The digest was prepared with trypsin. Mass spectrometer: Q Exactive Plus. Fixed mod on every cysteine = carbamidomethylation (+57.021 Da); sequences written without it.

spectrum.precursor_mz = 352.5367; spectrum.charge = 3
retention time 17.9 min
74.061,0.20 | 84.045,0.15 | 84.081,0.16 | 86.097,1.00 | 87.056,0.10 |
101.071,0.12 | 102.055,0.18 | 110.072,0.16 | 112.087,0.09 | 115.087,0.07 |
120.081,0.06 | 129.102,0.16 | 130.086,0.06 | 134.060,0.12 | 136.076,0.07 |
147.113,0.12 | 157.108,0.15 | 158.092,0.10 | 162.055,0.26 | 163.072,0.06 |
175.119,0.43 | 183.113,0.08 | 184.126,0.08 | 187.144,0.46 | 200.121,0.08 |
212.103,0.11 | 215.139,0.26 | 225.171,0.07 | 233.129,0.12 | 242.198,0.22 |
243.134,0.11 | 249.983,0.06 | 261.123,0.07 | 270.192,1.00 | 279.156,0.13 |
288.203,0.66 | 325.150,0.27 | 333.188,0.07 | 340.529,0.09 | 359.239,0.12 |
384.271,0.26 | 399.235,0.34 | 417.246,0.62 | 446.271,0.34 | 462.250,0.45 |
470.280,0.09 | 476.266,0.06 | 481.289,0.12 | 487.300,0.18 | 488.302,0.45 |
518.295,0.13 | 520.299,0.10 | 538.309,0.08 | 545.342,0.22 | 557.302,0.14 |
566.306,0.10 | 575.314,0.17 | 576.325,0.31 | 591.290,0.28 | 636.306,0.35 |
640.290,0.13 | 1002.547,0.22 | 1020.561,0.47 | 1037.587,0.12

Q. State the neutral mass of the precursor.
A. Take the m/z, subtract 1.00728, multiply what remains by 3, and you get 1054.588 Da.

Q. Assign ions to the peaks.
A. [(175.119, "y1 +R"), (288.203, "y2 +L"), (417.246, "y3 +E"), (518.295, "y4 +T"), (575.314, "y5 +G"), (270.192, "b2 +RL"), (184.126, "b3++ +P"), (481.289, "b4 +N"), (538.309, "b5 +G"), (157.108, "y1-H2O"), (158.092, "y1-NH3"), (399.235, "y3-H2O"), (200.121, "y3-H2O++"), (557.302, "y5-H2O"), (279.156, "y5-H2O++"), (520.299, "b5-H2O"), (242.198, "a2"), (74.061, "T immonium"), (84.045, "E-H2O immonium"), (86.097, "L/I immonium"), (87.056, "N immonium"), (102.055, "E immonium"), (112.087, "R-NH3 immonium")]

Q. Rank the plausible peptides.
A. RLPNGTELR [confident]